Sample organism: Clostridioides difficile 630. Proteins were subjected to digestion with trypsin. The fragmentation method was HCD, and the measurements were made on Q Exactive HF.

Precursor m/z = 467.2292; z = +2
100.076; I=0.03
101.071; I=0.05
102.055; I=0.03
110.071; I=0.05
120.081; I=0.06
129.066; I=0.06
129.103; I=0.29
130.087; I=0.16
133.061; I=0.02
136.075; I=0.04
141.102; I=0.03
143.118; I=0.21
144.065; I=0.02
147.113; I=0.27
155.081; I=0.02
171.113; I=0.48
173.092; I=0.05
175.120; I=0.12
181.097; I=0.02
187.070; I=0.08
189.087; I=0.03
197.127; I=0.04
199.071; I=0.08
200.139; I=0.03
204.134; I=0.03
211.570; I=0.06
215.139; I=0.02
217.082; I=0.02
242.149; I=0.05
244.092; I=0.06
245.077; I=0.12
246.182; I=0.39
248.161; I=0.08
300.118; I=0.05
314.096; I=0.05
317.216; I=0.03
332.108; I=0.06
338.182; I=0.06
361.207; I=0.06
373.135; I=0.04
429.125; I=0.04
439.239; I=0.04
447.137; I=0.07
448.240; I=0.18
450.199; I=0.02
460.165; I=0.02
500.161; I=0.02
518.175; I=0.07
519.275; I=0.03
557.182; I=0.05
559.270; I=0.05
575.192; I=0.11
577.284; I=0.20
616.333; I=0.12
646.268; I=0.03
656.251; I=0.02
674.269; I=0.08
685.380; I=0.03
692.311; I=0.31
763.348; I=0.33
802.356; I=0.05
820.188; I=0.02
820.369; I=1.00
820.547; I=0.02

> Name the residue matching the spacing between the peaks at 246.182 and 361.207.
The distance between the peaks is 115.025, which fits the residue mass of aspartate (D), 115.027.

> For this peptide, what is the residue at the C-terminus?
K, lysine.

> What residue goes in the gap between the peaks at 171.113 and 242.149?
A gap of 71.036 fits alanine (A), residue mass 71.037.

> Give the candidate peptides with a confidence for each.
LGADESDVK [99%]

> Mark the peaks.
  101.071 GA-CO internal
  102.055 immonium E
  129.066 GA internal
  129.103 y1-H2O
  130.087 y1-NH3
  143.118 a2
  147.113 y1
  171.113 b2
  187.070 AD internal
  189.087 ES-CO internal
  199.071 ES-H2O internal
  217.082 ES internal
  242.149 b3
  244.092 GAD internal
  245.077 DE internal
  246.182 y2
  332.108 DES internal
  361.207 y3
  373.135 GADE internal
  447.137 DESD internal
  448.240 y4
  559.270 y5-H2O
  577.284 y5
  692.311 y6
  763.348 y7
  802.356 y8-H2O
  820.369 y8